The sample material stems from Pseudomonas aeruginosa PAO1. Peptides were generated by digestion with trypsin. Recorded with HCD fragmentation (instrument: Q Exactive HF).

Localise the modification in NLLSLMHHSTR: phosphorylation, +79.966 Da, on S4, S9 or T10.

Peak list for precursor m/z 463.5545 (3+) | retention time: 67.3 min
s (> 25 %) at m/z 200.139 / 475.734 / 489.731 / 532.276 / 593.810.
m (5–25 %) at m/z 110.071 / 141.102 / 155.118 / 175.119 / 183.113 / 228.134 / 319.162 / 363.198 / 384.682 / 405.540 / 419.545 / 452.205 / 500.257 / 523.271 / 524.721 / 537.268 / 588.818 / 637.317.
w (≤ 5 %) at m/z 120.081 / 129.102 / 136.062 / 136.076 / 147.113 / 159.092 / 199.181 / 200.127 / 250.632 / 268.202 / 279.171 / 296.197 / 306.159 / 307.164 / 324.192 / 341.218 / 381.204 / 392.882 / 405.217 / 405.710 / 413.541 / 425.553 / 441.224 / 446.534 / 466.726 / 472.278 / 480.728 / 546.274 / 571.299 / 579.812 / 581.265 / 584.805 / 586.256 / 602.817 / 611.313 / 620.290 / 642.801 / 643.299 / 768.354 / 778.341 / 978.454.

Compatible with y3 at 363.198, y4 at 500.257 and y5 at 637.317: S4. Not compatible: S9. It is S4, and not T10, that fits y3 at 363.198, y4 at 500.257 and y5 at 637.317. The modification resides on S4; written in full, NLLS[+79.9663]LMHHSTR.

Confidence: firm, 99%
Marked peaks:
110.071,imm H
175.119,y1
200.139,a2
228.134,b2
250.632,y4^2
319.162,y5^2
324.192,b3-NH3
341.218,b3
363.198,y3
384.682,y6^2
441.224,y7^2
475.734,y8-H3PO4^2
500.257,y4
524.721,y8^2
532.276,y9-H3PO4^2
581.265,y9^2
588.818,y10-H3PO4^2
620.290,y5-NH3
637.317,y5
768.354,y6